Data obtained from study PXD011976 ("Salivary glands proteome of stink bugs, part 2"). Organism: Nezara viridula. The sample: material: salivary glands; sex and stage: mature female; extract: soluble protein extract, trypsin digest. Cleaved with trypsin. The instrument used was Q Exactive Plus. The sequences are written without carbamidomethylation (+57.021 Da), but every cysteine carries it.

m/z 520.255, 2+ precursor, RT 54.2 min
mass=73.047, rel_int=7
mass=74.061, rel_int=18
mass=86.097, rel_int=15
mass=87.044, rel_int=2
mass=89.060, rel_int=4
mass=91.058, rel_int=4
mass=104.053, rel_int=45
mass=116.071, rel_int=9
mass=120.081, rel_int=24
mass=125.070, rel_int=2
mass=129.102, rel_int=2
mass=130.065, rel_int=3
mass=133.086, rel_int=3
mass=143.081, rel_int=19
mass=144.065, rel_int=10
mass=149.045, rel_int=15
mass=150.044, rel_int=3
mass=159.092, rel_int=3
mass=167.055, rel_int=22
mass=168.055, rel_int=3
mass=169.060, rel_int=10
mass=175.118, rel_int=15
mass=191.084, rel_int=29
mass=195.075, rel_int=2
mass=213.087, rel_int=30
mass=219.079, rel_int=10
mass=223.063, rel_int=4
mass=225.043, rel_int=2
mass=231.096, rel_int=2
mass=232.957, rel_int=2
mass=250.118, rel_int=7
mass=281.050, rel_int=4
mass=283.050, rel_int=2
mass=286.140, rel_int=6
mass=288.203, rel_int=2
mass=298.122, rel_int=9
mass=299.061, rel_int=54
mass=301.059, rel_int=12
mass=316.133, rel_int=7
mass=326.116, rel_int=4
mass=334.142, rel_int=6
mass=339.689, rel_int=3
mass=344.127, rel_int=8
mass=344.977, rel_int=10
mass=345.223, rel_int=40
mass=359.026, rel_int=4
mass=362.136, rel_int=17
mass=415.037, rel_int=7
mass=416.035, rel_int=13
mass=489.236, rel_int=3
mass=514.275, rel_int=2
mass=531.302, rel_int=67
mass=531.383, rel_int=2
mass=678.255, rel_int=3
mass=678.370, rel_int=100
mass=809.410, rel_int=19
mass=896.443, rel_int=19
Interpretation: [Acetyl]-TSMFWGLR, confident, 99%
Molecular formula: C48H70N12O12S
Monoisotopic mass: 1038.4957 Da
Matched intensity: 66%
Species: Nezara viridula
Precursor neutral mass: 1038.495 Da
Ions assigned:
* 175.118 = y1
* 288.203 = y2
* 345.223 = y3
* 531.302 = y4
* 678.370 = y5
* 339.689 = y5^2
* 809.410 = y6
* 896.443 = y7
* 144.065 = b1
* 231.096 = b2
* 362.136 = b3
* 514.275 = y4-NH3
* 213.087 = b2-H2O
* 344.127 = b3-H2O
* 116.071 = a1
* 334.142 = a3
* 191.084 = int SM-CO
* 219.079 = int SM
* 74.061 = immonium T
* 86.097 = immonium L/I
* 104.053 = immonium M
* 120.081 = immonium F
* 159.092 = immonium W